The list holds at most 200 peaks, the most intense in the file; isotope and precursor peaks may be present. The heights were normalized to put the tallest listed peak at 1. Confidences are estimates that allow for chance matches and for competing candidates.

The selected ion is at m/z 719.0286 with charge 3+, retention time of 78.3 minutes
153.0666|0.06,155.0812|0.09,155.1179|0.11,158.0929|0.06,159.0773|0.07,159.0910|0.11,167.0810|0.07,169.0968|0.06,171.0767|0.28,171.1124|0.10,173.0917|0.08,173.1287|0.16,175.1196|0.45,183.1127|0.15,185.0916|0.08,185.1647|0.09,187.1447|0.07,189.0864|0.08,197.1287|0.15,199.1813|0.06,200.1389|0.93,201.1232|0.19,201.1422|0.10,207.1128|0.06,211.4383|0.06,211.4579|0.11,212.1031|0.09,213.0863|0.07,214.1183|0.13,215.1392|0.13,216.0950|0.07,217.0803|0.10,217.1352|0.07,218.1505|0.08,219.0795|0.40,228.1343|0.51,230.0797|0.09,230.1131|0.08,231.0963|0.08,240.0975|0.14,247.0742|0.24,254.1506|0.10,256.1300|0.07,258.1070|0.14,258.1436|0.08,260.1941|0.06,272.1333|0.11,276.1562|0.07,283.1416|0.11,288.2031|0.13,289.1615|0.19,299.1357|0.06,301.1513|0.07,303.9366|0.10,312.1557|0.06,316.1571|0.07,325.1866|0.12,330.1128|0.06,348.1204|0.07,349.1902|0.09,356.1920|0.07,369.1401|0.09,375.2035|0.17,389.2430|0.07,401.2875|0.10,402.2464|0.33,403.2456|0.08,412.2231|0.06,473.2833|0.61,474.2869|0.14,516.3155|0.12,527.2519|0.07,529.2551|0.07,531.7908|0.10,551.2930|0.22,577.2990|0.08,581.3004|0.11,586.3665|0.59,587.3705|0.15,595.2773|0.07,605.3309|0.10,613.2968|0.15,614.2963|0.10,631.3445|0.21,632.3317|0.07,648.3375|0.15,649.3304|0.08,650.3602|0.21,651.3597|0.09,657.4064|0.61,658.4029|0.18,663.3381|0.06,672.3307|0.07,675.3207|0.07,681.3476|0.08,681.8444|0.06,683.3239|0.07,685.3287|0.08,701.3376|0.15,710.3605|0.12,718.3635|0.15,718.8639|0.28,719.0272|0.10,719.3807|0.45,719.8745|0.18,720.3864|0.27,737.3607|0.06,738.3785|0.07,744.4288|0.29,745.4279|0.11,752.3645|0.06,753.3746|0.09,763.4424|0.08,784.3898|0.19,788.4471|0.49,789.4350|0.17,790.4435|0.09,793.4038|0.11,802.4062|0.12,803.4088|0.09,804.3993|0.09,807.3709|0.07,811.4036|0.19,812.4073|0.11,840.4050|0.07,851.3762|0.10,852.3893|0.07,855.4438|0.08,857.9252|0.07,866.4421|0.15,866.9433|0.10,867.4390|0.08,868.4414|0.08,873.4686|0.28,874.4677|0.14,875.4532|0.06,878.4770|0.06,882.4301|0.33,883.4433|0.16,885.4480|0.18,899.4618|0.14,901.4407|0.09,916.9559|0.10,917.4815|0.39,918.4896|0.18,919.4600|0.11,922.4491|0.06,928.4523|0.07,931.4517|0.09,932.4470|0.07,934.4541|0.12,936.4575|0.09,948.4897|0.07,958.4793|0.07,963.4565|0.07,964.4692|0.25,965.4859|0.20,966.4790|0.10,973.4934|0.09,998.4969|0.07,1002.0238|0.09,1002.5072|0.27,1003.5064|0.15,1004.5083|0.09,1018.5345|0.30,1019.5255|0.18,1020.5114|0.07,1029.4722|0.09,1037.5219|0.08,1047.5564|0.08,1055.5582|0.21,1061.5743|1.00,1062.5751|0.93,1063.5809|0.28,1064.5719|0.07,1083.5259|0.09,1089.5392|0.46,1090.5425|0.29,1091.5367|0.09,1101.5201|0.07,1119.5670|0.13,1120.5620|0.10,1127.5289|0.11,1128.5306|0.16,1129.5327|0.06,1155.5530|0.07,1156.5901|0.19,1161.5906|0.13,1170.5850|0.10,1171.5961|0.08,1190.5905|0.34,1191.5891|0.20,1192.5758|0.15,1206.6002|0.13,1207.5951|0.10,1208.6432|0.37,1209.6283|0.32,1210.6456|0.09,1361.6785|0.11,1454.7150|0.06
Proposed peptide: AAASLDTATFSTTEMALALNR
Confidence in the match: high
Mods: none; Calculated mass: 2154.0627 Da; Mass error: +0.6 ppm; Explained intensity: 24%; Protein: Ryanodine receptor 1 (Ryr1, E9PZQ0); Residues: 2533-2553; Measured neutral mass: 2154.064 Da; Order not shown by the fragments: L5-D6, T7-A8
Fragment matches:
y1-NH3	158.09
y1	175.12
internal AAS-H2O	212.10
b3	214.12
internal AAS	230.11
y2-NH3	272.13
b4-H2O	283.14
y2	289.16
b4	301.15
y3	402.25
y3 isotope	403.25
y4	473.28
y4 isotope	474.29
b6	529.26
y10-H2O++	551.29
y5	586.37
y5 isotope	587.37
y6	657.41
b8-H2O	683.32
b8	701.34
p+++	719.03
b9-H2O	784.39
y7	788.45
b9	802.41
b9 isotope	803.41
y8-H2O	899.46
y8	917.48
y8 isotope	918.49
y17-NH3++	919.46
b10-H2O	931.45
b10-H2O isotope	932.45
y19-NH3++	998.50
y9	1018.53
y10	1119.57
y10 isotope	1120.56
y11	1206.60
y11 isotope	1207.60
y13	1454.72

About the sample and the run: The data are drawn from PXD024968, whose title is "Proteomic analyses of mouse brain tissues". The sample analysed here came from Mus musculus. The protease used was trypsin. Data were collected with HCD fragmentation on Q Exactive HF.